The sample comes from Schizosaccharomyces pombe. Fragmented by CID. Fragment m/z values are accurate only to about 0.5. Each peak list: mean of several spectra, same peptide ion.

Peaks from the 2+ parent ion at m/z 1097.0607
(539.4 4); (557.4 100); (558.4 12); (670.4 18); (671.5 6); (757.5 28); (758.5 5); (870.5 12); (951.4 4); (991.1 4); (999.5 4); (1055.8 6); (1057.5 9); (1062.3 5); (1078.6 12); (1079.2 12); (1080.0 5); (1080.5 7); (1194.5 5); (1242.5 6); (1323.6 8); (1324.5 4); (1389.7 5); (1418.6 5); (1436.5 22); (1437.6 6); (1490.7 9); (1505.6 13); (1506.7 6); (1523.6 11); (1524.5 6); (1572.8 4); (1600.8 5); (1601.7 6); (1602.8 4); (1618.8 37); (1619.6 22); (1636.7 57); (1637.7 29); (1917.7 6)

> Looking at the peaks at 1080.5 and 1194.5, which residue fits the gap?
With a residue mass of 114.0, asparagine (N) matches the gap of 114.0.

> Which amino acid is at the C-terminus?
Arginine, symbol R.

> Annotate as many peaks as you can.
y5+ or y10++ (557.4) | b14+ (1636.7) | b14-H2O+ (1618.8) | b14+ 13C (1637.7) | y7+ (757.5) | b12+ (1436.5) | y6+ (670.4) | b13-H2O+ (1505.6) | y8+ (870.5) | b13+ (1523.6) | y13+ (1490.7) | b11+ (1323.6) | b9+ (1080.5) | b12+ 13C (1437.6) | y11+ (1242.5) | b13+ 13C (1524.5) | b17+ (1917.7) | y6+ 13C (671.5) | b9-H2O+ (1062.3) | b12-H2O+ (1418.6) | y12+ (1389.7) | y7+ 13C (758.5) | b10+ (1194.5) | y17++ (991.1) | y5-H2O+ (539.4) | y9+ (999.5) | b11+ 13C (1324.5) | b8+ (951.4)

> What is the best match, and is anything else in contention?
IVTM(+15.99)EITM(+15.99)ENELSLPALTR
How sure: very high